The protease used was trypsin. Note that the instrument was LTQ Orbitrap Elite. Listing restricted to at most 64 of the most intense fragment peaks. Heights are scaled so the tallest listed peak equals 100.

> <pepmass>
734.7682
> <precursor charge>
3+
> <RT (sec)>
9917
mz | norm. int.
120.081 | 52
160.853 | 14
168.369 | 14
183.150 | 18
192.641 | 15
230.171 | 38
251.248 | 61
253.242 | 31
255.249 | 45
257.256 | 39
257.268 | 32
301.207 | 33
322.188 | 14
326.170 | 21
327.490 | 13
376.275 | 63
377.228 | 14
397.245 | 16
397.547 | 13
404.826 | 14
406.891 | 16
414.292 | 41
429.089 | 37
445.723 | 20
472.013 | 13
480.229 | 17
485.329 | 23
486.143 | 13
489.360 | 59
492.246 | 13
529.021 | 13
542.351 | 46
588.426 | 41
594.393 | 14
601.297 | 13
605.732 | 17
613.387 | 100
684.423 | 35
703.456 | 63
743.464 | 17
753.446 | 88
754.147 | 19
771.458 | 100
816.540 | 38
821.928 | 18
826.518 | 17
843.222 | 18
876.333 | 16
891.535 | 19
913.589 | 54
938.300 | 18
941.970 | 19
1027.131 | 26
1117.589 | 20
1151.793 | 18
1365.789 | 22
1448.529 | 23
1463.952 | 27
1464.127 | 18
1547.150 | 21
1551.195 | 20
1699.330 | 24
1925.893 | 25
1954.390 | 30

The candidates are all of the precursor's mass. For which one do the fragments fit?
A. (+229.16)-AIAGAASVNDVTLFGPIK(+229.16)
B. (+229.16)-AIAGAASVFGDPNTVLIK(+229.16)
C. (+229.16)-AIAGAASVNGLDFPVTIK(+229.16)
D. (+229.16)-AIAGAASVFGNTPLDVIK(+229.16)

Option: D; peptide: (+229.16)-AIAGAASVFGNTPLDVIK(+229.16). Matching the b and y ions to the spectrum gives 9 for A, 9 for B, 9 for C and 13 for D.

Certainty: firm
Identified fragments: {"imm. F": 120.081, "intact tag": 230.171, "b1": 301.207, "internal PLD": 326.170, "y1": 376.275, "b2": 414.292, "b3": 485.329, "y2": 489.360, "b4": 542.351, "y3": 588.426, "b5": 613.387, "b6": 684.423, "y4": 703.456, "a7": 743.464, "b7-H2O": 753.446, "b7": 771.458, "y5": 816.540, "y6": 913.589}